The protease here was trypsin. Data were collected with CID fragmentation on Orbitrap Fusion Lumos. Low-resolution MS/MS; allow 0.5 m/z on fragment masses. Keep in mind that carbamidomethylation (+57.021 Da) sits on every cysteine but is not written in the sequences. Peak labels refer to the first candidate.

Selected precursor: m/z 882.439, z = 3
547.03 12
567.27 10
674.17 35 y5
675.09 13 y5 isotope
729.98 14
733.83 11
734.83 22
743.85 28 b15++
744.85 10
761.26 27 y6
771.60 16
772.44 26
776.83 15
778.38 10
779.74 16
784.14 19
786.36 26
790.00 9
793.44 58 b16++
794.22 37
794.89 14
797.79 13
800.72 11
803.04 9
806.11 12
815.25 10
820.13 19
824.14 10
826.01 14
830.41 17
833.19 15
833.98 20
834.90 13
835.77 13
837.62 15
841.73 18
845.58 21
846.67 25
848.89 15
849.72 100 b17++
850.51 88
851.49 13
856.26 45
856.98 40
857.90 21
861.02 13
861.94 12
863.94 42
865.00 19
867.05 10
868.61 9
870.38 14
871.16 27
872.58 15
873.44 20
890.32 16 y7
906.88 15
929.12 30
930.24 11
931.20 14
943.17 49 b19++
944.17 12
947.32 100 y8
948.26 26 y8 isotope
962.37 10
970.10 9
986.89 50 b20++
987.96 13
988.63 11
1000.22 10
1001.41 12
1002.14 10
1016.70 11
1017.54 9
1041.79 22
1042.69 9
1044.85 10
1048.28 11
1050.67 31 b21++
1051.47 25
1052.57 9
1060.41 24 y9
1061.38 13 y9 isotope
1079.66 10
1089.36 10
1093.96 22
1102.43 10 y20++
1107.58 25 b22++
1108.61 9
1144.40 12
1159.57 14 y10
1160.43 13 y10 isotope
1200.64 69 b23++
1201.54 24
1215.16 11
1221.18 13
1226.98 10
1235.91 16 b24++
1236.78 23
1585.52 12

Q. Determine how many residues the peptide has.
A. 25 residues long.

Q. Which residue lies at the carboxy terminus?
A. R, that is, arginine.

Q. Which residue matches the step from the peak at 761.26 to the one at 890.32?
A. gap=129.06; residue=glutamate (E); residue mass=129.04

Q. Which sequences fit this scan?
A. LSALGGERGEWSSGVVLGESQNWAR - 99%

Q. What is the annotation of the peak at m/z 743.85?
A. Ion b15++ is the peak at m/z 743.85: the first 15 residues (LSALGGERGEWSSGV), charge 2+.

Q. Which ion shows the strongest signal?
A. Ion b17++ is the peak at m/z 849.72: the first 17 residues (LSALGGERGEWSSGVVL), charge 2+.

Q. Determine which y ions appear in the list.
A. y5, y6, y7, y8, y9, y10 and y20.

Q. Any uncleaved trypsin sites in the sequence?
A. 1 (after R8).